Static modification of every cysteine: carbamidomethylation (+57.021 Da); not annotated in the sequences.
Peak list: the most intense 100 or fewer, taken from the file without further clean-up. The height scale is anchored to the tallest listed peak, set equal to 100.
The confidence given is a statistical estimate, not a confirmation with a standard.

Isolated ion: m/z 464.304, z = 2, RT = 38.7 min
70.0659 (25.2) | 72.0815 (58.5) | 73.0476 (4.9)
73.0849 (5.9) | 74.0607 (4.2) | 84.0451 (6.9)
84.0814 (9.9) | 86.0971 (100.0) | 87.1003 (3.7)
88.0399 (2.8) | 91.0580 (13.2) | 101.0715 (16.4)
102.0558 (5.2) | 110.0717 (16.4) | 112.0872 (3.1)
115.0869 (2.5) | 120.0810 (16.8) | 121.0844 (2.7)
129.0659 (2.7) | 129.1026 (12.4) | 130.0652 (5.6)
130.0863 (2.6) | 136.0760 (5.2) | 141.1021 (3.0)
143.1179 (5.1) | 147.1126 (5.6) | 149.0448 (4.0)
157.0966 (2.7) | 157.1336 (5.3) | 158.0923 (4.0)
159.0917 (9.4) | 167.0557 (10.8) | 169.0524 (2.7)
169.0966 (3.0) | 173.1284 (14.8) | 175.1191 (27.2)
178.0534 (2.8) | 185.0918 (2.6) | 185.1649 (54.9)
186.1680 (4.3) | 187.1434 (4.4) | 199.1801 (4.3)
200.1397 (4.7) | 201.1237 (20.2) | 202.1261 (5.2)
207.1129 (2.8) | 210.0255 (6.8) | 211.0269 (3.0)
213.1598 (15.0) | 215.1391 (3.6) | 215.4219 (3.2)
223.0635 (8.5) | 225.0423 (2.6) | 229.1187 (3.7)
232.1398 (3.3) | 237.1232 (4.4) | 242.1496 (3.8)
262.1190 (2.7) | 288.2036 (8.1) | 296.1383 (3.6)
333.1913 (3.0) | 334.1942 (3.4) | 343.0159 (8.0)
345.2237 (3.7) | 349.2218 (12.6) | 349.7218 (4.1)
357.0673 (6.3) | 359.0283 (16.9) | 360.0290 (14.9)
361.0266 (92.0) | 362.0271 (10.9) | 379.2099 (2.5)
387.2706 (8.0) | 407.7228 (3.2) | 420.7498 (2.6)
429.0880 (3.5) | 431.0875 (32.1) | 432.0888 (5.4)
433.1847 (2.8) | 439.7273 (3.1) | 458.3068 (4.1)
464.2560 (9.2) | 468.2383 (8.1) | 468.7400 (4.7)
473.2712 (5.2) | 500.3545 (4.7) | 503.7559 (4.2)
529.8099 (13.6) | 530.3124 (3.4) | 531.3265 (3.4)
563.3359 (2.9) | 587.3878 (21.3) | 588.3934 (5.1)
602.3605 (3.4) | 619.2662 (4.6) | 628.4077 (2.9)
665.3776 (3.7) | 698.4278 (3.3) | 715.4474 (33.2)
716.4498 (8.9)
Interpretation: VIQSIVLR
Confidence in the match: 0.99
Modified residues: none
Molecular formula: C42H78N12O11
Theoretical neutral mass: 926.5913 Da
Cleavages seen: 6 of 7
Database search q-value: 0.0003
Precursor neutral mass: 926.593 Da
Order taken from the database: V1-I2
Interpreted peaks: 72.0815 [immonium V], 73.0849 [immonium V+i], 84.0451 [immonium Q-NH3], 86.0971 [immonium L/I], 87.1003 [immonium L/I+i], 101.0715 [immonium Q], 112.0872 [immonium R-NH3], 158.0923 [y1-NH3], 175.1191 [y1], 185.1649 [a2], 186.1680 [a2+i], 213.1598 [b2], 288.2036 [y2], 349.2218 [y6-H2O²⁺], 349.7218 [y6-H2O²⁺+i], 387.2706 [y3], 500.3545 [y4], 587.3878 [y5], 588.3934 [y5+i], 715.4474 [y6], 716.4498 [y6+i]

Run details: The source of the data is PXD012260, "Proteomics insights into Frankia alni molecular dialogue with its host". Organism: Frankia alni ACN14a. Experimental condition: strain: ACN14a. Digestion enzyme: trypsin. For these measurements the instrument was Q Exactive.